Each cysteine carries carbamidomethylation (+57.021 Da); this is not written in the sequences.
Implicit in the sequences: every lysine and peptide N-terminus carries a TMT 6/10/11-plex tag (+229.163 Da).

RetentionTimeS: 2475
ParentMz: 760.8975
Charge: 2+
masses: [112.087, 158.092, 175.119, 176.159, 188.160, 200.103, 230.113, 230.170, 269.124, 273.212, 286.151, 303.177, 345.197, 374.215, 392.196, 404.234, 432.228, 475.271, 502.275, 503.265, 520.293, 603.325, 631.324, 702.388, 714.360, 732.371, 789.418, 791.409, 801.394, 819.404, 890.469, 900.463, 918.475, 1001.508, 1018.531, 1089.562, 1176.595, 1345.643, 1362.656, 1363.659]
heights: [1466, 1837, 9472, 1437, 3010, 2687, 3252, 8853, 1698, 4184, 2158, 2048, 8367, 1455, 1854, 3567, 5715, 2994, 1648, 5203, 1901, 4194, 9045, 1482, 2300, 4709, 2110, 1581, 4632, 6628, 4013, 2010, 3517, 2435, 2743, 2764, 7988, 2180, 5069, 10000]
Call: DSAQTSVTQAQR - 99%
Elemental formula: C58[13C]4H106N19[15N]O24 | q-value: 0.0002 | Protein: Nuclear mitotic apparatus protein 1 (NUMA1, Q14980) | Neutral mass: 1519.780 Da | Order not fixed by the main ion series: none
Ion assignments: y1 at 175.119; y2 at 303.177; y3 at 374.215; y4 at 502.275; y5 at 603.325; y6 at 702.388; y7 at 789.418; y8 at 890.469; y9 at 1018.531; y10 at 1089.562; y11 at 1176.595; b1 at 345.197; b2 at 432.228; b3 at 503.265; b4 at 631.324; b5 at 732.371; b6 at 819.404; b7 at 918.475; y1-NH3 at 158.092; y2-NH3 at 286.151; b5-H2O at 714.360; b6-H2O at 801.394; b7-H2O at 900.463; b8-H2O at 1001.508; a2 at 404.234; a3 at 475.271; a6 at 791.409; internal AQ at 200.103; internal QT at 230.113; R-NH3 immonium at 112.087; intact tag at 230.170

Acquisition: The material is from Homo sapiens. Sample conditions: strain: KKU-213; material: biliary tract cancer cells; extract: whole proteome. Proteins were cut into peptides with trypsin. Note that the instrument was Q Exactive.